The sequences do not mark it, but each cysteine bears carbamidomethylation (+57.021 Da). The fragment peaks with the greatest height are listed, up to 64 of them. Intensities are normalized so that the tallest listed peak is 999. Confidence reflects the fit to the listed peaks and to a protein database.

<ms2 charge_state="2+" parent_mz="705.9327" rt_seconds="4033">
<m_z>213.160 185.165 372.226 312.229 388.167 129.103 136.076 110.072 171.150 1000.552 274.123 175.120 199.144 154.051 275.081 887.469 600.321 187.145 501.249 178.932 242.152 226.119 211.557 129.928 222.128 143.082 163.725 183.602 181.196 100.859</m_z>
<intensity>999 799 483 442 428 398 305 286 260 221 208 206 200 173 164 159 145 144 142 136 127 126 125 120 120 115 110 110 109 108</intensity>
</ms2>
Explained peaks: 129.10 is y1-H2O | 171.15 is int VV-CO | 185.17 is a2 | 199.14 is int VV | 213.16 is b2 | 226.12 is int PQ | 274.12 is int LC | 275.08 is int CN | 312.23 is b3 | 372.23 is y3 | 388.17 is int LCN | 501.25 is int LCNL | 887.47 is y7 | 1000.55 is y8
Sequence: LVVVLCNLKPQK [90%]
Mods: only the fixed ones | Formula: C64H115N17O16S | Calculated mass: 1409.8428 Da | Precursor mass error: +5.7 ppm | Bonds covered: 5 of 11 | Source protein: Tyrosine--tRNA ligase, cytoplasmic (YARS1, P54577) | Residues: 419-430 | Protein's organism: Homo sapiens | Observed mass: 1409.851 Da

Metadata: Sample source (organism): Homo sapiens. Enzyme used for proteolysis: trypsin. The peptide ions were fragmented by HCD; the mass spectrometer was Q Exactive.